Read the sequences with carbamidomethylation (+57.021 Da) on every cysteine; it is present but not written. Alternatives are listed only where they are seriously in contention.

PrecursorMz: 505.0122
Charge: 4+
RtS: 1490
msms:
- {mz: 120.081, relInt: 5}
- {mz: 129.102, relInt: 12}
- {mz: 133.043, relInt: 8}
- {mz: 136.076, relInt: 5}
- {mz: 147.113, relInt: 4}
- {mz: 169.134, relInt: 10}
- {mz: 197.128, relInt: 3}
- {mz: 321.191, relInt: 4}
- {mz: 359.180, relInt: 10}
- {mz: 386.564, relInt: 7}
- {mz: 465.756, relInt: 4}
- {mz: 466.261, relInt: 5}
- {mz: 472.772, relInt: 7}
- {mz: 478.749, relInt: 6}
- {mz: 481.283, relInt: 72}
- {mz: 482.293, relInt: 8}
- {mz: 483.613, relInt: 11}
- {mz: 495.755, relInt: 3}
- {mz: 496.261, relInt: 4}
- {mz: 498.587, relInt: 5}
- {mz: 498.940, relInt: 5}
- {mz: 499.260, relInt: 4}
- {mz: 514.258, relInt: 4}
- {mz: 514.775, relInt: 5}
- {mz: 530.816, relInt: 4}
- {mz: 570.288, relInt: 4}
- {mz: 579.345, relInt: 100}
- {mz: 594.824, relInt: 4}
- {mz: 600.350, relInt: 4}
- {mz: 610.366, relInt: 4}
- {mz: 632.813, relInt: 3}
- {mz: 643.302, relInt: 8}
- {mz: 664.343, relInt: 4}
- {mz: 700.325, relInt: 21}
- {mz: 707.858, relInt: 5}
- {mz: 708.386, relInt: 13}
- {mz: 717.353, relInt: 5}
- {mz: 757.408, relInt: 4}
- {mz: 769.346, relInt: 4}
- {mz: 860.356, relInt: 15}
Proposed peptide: LREDEGCPVPPERPLPR [strong, 90%]
Modifications: only the fixed ones; Calculated mass: 2016.0211 Da; Mass error: -0.7 ppm; Matched intensity: 64%; Bond coverage: 6 of 16; Order not fixed by the main ion series: L1-D4, P10-R17
Explained peaks: 133.043 = Imm-C(cam) | 169.134 = int(PV-CO) | 197.128 = int(PV) | 321.191 = y8+++ | 386.564 = y10+++ | 472.772 = y8-NH3++ | 481.283 = y8++ | 514.258 = b4+ | 530.816 = y9++ | 579.345 = y10++ | 643.302 = b5+ | 700.325 = b6+ | 860.356 = b7+

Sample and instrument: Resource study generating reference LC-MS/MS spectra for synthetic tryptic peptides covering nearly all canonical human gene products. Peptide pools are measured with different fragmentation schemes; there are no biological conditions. Experimental condition: run type: standard. The fragmentation method was HCD. Sample: chemically synthesised peptides.